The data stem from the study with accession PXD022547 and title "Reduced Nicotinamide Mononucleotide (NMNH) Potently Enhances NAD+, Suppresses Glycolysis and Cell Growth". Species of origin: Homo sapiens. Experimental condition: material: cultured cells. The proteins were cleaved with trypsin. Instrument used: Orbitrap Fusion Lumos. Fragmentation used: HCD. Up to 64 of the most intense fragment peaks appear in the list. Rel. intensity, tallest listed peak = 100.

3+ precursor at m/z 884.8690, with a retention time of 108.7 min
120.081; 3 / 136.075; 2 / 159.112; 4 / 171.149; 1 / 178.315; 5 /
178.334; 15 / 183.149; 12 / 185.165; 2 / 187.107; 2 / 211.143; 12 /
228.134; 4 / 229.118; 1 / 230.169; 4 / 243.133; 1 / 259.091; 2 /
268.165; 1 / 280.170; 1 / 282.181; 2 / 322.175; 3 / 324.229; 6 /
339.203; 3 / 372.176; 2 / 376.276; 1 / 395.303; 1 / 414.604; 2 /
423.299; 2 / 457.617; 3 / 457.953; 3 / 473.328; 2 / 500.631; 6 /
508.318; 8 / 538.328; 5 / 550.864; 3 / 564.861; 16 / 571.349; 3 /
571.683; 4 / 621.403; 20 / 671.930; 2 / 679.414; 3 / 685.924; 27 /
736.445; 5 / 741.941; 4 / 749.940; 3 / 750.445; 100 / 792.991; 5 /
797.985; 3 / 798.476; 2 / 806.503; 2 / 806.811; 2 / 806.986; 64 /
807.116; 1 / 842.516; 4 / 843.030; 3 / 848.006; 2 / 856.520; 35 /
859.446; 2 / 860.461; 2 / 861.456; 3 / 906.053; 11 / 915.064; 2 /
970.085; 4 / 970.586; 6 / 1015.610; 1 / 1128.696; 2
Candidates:
#1 [TMT6plex]-K[TMT6plex]GGISNILEELVVQPLLVSVS, probability 0.90
Mods: a TMT 6/10/11-plex tag on the N-terminus and a TMT 6/10/11-plex tag on K1
Backbone bonds with an ion: 9 of 20
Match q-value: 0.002
Species: Homo sapiens
Peptide ends: one end was not made by the enzyme
Peak annotations: {"internal PL-CO": 183.149, "y2-H2O": 187.107, "internal PL": 211.143, "internal NI": 228.134, "whole tag": 230.169, "internal LE": 243.133, "internal EE": 259.091, "internal PLL": 324.229, "internal QPL": 339.203, "internal LEE": 372.176, "internal PLLV": 423.299, "b6²⁺": 508.318, "b7²⁺": 564.861, "b8²⁺": 621.403, "b9²⁺": 685.924, "b10²⁺": 750.445, "b11-H2O²⁺": 797.985, "b11-NH3²⁺": 798.476, "b11²⁺": 806.986, "b12-NH3²⁺": 848.006, "b12²⁺": 856.520, "b13²⁺": 906.053, "b14²⁺": 970.085, "b14²⁺ M+1": 970.586}